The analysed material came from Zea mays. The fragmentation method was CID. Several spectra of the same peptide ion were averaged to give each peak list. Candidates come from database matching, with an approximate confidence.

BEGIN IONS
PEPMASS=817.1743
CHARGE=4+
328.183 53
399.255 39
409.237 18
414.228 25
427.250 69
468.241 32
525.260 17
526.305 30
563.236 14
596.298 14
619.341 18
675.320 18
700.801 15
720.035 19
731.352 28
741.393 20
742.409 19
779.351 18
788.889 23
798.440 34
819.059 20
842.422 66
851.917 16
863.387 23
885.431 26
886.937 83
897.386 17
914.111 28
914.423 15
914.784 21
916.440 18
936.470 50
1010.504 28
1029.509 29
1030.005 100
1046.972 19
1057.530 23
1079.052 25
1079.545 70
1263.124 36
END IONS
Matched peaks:
328.183,b3
399.255,a4
409.237,b4-18
427.250,b4
468.241,int PDGVV
525.260,y13(3+)
675.320,y5
842.422,y22(3+)
886.937,y15(2+)
914.111,y25(3+)
936.470,y16(2+)
1010.504,b11
1029.509,y17(2+)
1079.052,y18(2+)
1263.124,y22(2+)
ID: EVVVVSGAPDGVVWVAQLSDLHFSVHHPER, 0.90
Elemental formula: C148H225N41O43
Theoretical neutral mass: 3264.6680 Da